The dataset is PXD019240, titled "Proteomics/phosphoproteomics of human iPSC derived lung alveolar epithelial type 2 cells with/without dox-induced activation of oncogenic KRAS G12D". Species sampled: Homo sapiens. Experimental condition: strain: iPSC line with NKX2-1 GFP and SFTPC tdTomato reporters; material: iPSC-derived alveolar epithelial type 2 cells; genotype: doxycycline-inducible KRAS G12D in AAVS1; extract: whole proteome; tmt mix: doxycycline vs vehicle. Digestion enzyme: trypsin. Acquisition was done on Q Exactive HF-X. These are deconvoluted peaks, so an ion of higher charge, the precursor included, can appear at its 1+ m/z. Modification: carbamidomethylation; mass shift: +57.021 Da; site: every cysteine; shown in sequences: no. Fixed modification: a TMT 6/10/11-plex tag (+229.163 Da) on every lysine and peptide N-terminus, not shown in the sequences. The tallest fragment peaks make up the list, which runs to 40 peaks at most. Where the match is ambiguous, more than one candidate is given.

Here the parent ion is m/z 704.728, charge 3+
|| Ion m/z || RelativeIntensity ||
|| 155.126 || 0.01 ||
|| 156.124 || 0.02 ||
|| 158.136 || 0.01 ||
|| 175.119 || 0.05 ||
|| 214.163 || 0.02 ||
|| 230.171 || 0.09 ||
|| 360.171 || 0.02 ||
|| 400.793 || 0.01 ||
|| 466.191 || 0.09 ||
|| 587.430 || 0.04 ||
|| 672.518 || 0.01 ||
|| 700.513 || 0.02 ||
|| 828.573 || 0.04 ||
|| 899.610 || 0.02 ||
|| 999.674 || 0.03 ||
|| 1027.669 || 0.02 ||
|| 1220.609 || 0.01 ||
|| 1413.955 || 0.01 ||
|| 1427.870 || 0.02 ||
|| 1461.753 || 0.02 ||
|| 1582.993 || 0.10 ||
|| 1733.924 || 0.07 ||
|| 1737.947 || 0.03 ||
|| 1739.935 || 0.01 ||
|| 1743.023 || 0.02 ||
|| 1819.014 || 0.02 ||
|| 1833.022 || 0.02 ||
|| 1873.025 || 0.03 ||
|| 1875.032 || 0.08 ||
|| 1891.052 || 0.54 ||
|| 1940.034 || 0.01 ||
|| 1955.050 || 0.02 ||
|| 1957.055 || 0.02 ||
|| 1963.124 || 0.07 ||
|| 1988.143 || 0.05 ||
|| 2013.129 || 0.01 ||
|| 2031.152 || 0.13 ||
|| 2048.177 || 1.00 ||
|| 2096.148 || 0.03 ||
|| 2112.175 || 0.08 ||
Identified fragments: 175.119: y1 +R; 466.191: y3 +CM; 587.430: b1 +K; 700.513: b2 +L; 828.573: b3 +Q; 899.610: b4 +A; 1027.669: b5 +Q; 1220.609: y8-CH4SO; 1461.753: y10-CH4SO; 1582.993: b8-CH4SO; 1743.023: b9-CH4SO; 672.518: a2; 999.674: a5; 2112.175: parent; 230.171: whole tag
Leading candidate: KLQAQM[+15.9949]KDCMR - fairly high, 90%
PTMs: oxidation on M6
Theoretical neutral mass: 2111.1622 Da
Bond coverage: 7 of 10
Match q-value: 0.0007
From protein: Myosin-9 (MYH9, P35579)
Position in protein: 1642-1652
Taxon: Homo sapiens
Neutral mass: 2111.162 Da
Stretches of unproven order: M6-D8, C9-M10